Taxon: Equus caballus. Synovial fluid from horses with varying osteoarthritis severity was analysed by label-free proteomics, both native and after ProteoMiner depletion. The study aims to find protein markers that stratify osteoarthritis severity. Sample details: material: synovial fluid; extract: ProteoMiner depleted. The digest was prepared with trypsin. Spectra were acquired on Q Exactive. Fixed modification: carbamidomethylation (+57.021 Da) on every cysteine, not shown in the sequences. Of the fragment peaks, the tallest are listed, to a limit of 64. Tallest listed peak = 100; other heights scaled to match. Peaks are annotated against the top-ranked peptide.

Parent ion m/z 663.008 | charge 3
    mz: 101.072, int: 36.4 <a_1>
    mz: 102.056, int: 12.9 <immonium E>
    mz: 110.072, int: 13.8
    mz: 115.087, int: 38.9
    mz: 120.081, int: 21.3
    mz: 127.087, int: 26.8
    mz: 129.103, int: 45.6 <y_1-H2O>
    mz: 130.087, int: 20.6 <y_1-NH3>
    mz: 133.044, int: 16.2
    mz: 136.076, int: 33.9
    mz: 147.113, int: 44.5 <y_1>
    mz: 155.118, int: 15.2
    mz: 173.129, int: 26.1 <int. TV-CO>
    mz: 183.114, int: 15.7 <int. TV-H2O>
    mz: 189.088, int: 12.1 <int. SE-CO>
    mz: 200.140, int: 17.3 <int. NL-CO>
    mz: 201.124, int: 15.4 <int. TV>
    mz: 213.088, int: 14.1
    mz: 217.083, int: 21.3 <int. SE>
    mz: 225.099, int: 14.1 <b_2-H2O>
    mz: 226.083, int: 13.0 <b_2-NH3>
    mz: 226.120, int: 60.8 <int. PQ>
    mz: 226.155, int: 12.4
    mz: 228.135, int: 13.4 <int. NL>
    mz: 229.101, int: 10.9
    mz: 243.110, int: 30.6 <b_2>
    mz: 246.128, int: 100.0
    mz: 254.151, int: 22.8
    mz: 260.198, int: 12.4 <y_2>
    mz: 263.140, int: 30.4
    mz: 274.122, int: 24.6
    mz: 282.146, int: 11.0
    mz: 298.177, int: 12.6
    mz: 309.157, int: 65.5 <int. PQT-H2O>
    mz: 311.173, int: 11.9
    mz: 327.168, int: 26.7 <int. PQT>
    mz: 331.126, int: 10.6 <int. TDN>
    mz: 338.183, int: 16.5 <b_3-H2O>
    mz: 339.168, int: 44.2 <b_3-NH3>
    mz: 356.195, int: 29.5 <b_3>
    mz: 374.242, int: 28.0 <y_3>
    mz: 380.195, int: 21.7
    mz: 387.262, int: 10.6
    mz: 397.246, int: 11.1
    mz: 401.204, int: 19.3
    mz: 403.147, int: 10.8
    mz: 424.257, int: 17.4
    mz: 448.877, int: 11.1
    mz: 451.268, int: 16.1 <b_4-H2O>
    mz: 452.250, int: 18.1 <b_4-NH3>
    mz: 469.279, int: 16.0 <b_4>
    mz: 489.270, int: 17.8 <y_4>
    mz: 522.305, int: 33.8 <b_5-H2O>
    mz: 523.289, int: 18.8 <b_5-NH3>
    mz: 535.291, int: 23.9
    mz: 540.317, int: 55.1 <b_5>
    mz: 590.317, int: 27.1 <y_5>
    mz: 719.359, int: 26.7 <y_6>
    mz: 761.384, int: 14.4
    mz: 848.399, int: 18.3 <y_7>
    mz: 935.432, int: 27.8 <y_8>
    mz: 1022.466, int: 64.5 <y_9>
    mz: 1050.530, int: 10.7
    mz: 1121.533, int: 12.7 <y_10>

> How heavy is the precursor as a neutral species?
By the relation M = (m/z − 1.00728) × 3, M is 1986.002 Da.

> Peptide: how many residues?
Number of residues: 18.

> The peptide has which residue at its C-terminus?
Lysine, i.e. K.

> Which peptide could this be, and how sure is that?
QNLLAPQTVSSEETDNLK
Confidence: 99%
Other possibilities: none found

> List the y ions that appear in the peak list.
y1, y2, y3, y4, y5, y6, y7, y8, y9 and y10.

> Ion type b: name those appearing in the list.
b2, b3, b4 and b5.

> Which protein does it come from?
Secreted phosphoprotein 1 (SPP1, F7AYC1), residues 52 to 69.